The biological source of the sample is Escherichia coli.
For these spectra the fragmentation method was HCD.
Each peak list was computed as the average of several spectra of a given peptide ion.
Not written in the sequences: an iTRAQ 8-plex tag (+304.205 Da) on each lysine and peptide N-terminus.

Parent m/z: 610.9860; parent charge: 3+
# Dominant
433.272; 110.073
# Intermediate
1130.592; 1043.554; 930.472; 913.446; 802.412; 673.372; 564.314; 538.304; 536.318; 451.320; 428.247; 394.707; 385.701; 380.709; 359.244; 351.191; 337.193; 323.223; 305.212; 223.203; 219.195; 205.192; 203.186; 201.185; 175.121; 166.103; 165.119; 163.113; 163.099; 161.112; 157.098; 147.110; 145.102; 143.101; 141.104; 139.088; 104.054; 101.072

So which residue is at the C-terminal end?
Arginine [R].

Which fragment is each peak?
175.121 is y1 +R; 359.244 is y3 +IA; 673.372 is y6 +AQD; 337.193 is y6 2+; 802.412 is y7 +E; 930.472 is y8 +Q; 1043.554 is y9 +L; 1130.592 is y10 +S; 433.272 is b1 +Q; 564.314 is b2 +M; 351.191 is b3 2+ +H; 394.707 is b4 2+ +S; 913.446 is y8-NH3; 385.701 is b4-H2O 2+; 536.318 is a2; 101.072 is imm(Q); 104.054 is imm(M); 110.073 is imm(H); 305.212 is cleaved tag

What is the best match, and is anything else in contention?
QMHSLQEAQDIAR
Chance of being right: 0.99

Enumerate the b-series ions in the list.
b1, b2, b3 and b4.

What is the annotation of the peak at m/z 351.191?
At m/z 351.191 the ion is b3 2+, which denotes the first 3 residues (QMH), charge 2+.

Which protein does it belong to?
S-ribosylhomocysteine lyase (luxS, P45578), residues 132 to 144.

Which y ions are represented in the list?
y1, y3, y6, y7, y8, y9 and y10.